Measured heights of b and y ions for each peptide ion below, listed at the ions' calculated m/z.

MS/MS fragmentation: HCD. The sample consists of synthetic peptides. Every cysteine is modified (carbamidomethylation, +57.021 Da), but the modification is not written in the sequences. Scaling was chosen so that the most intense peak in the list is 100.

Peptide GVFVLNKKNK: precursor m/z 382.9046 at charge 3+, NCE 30
[
147.11:35 y1
157.10:34 b2
261.16:23 y2
304.17:9 b3
316.20:7 y5(2+)
372.74:66 y6(2+)
389.25:26 y3
403.23:2 b4
422.27:58 y7(2+)
495.81:100 y8(2+)
517.35:15 y4
631.39:39 y5
744.47:96 y6
843.54:9 y7
]

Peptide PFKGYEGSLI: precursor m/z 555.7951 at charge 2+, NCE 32
[
132.10:79 y1
245.13:23 b2
245.19:47 y2
297.16:1 b5(2+)
361.68:5 b6(2+)
373.22:30 b3
389.24:2 y4
390.19:6 b7(2+)
430.24:9 b4
433.71:22 b8(2+)
490.25:7 b9(2+)
518.28:2 y5
593.31:14 b5
722.35:23 b6
738.37:3 y7
779.37:17 b7
866.40:100 b8
979.49:38 b9
1013.53:10 y9
]

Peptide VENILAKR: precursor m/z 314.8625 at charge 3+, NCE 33
[
175.12:52 y1
229.12:9 b2
244.17:6 y4(2+)
300.71:3 y5(2+)
303.21:15 y2
343.16:8 b3
374.25:71 y3
487.34:100 y4
600.42:28 y5
714.46:6 y6
]

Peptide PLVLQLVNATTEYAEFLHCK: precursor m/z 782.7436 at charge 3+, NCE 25
[
147.11:2 y1
211.14:78 b2
307.14:15 y2
310.21:56 b3
423.30:24 b4
444.20:17 y3
452.72:3 y7(2+)
534.25:9 y8(2+)
551.36:21 b5
557.29:8 y4
598.77:3 y9(2+)
649.30:10 y10(2+)
664.44:27 b6
699.82:7 y11(2+)
704.35:16 y5
735.34:8 y12(2+)
763.51:14 b7
792.36:31 y13(2+)
833.40:17 y6
841.90:59 y14(2+)
877.55:8 b8
898.44:53 y15(2+)
904.43:28 y7
948.59:8 b9
962.47:76 y16(2+)
1019.01:100 y17(2+)
1020.54:9 b18(2+)
1049.64:3 b10
1067.50:26 y8
1068.54:86 y18(2+)
1100.56:3 b19(2+)
1125.09:16 y19(2+)
1196.54:15 y9
1279.73:8 b12
1297.59:14 y10
1398.64:6 y11
1469.67:3 y12
1583.72:7 y13
]